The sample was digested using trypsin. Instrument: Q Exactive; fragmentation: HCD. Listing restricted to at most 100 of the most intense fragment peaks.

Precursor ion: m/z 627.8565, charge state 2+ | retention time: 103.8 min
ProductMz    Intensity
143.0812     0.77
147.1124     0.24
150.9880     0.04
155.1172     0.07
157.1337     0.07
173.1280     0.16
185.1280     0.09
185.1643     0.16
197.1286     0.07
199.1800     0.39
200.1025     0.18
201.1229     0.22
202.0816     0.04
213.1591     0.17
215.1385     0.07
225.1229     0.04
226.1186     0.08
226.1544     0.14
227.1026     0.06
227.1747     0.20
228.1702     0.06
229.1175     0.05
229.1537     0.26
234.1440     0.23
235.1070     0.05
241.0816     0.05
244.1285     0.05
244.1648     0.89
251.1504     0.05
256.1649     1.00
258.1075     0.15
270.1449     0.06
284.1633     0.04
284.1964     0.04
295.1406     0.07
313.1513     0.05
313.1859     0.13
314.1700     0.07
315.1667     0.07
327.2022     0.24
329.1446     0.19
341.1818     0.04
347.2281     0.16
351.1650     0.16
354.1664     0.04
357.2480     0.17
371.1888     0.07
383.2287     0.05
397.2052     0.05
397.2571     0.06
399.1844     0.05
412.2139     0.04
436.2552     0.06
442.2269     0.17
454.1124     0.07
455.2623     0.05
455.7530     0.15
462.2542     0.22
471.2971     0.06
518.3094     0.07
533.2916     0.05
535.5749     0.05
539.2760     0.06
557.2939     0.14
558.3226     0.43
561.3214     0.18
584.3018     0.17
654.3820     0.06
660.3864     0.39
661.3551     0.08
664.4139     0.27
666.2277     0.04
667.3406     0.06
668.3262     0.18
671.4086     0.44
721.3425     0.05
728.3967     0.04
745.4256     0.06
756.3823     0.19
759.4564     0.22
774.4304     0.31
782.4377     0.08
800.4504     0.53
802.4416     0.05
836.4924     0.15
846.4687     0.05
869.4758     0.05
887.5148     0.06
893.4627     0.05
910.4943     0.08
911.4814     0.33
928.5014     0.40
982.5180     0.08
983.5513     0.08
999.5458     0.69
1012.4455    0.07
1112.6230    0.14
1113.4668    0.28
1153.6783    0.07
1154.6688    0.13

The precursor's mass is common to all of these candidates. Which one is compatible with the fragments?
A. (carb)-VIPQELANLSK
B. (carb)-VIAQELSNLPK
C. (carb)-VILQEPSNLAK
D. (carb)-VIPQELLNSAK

B
b and y ions that find a matching peak: 8 for A, 14 for B, 5 for C and 7 for D.

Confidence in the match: 90%
What each peak is: 143.08 b1 | 147.11 y1 | 157.13 IA-CO internal | 173.13 LS-CO internal | 185.13 IA internal | 200.10 AQ internal | 201.12 LS internal | 202.08 SN internal | 226.15 y2-H2O | 228.17 a2 | 244.16 y2 | 256.16 b2 | 258.11 QE internal | 313.19 IAQ internal | 315.17 LSN internal | 327.20 b3 | 329.14 AQE internal | 357.25 y3 | 371.19 QEL internal | 442.23 IAQE internal | 455.26 b4 | 455.75 y8-H2O^2 | 558.32 y5 | 584.30 b5 | 654.38 y6-NH3 | 671.41 y6 | 782.44 y7-H2O | 800.45 y7 | 910.49 y8-H2O | 911.48 y8-NH3 | 928.50 y8 | 982.52 y9-NH3 | 999.55 y9 | 1112.62 y10